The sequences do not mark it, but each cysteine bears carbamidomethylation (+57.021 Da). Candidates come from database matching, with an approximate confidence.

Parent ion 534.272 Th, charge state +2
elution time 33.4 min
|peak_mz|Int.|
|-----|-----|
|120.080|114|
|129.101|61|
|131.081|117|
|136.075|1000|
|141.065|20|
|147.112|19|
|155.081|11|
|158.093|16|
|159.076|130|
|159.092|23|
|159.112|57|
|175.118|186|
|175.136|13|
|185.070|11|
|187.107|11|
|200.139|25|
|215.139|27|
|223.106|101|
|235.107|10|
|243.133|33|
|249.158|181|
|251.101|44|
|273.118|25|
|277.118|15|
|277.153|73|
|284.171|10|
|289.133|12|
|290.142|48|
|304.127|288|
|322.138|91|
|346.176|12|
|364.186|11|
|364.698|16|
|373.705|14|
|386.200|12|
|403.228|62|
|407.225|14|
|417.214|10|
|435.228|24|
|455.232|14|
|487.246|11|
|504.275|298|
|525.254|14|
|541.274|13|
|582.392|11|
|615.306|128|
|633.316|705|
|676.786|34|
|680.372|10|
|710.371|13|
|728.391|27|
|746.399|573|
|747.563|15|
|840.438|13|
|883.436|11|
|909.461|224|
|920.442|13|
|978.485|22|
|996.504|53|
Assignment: ASYLETLDR
Match probability: 99%
Close rivals: none
Calculated monoisotopic mass: 1066.5295 Da
Matched intensity: 88%
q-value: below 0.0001
Protein match: Transcription factor unc-37 (unc-37, O02482)
Residues: 3-11
Taxon: Caenorhabditis elegans
Order not shown by the fragments: A1-S2
Peaks accounted for:
131.081  a2
136.075  Imm-Y
141.065  b2-H2O
158.093  y1-NH3
159.076  b2
175.118  y1
215.139  int. TL
223.106  int. SY-CO
243.133  int. LE
249.158  int. YL-CO
251.101  int. SY
273.118  y2-NH3
277.153  int. YL
290.142  y2
304.127  b3-H2O
322.138  b3
346.176  int. SYL-H2O
364.186  int. SYL
364.698  y6-H2O++
373.705  y6++
386.200  y3-NH3
403.228  y3
417.214  b4-H2O
455.232  y7++
487.246  y4-NH3
504.275  y4
615.306  y5-H2O
633.316  y5
728.391  y6-H2O
746.399  y6
909.461  y7
978.485  y8-H2O

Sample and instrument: Biological source: Caenorhabditis elegans. Sample details: material: embryos; treatment: heat stress (26 °C); extract: GFP-Trap immunoprecipitation. The sample was digested using trypsin. Instrument: Orbitrap Exploris 480; fragmentation: HCD.